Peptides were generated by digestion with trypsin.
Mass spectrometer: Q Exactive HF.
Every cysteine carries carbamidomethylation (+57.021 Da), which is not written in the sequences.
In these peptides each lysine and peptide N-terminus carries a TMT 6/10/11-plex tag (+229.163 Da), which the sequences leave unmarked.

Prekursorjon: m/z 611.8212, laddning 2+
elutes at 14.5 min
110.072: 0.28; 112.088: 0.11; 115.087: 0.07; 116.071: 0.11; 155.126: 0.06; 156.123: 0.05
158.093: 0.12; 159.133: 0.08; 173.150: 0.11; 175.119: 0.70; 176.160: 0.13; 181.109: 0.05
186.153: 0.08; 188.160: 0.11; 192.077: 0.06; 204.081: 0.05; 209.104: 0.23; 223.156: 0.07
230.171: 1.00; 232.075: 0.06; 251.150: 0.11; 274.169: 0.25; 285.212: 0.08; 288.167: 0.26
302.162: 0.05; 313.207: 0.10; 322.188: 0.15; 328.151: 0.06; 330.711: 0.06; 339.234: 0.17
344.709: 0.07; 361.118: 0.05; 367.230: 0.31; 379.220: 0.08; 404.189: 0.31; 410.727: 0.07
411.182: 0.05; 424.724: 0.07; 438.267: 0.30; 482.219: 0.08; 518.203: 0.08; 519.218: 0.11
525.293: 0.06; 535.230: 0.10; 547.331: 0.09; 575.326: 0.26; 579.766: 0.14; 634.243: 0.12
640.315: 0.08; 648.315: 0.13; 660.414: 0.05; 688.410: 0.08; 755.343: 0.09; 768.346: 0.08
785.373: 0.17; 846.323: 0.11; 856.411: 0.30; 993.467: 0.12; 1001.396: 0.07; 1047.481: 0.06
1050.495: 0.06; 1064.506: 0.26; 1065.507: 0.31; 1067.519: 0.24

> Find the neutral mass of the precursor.
The m/z less the proton mass (1.00728), all multiplied by 2, is 1221.628 Da.

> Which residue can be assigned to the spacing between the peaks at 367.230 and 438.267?
The peaks are 71.037 apart, matching alanine (A) with residue mass 71.037.

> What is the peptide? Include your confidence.
HAHLCAER
Confidence in the match: confident
Lower-ranked matches: none in contention

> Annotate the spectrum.
175.12  y1
535.23  y4
648.32  y5
785.37  y6
856.41  y7
367.23  b1
438.27  b2
575.33  b3
688.41  b4
344.71  b4++
424.72  b5++
158.09  y1-NH3
518.20  y4-NH3
768.35  y6-NH3
339.23  a1
547.33  a3
660.41  a4
322.19  int. AHL
361.12  int. CAE
411.18  int. HLC
482.22  int. AHLC
110.07  imm(H)
112.09  imm(R-NH3)
230.17  whole tag
Further peaks fit a co-eluting peptide: M(ox)PDDDGGDR [z=2] - y4 404.19, y5 519.22, y6 634.24, y8 846.32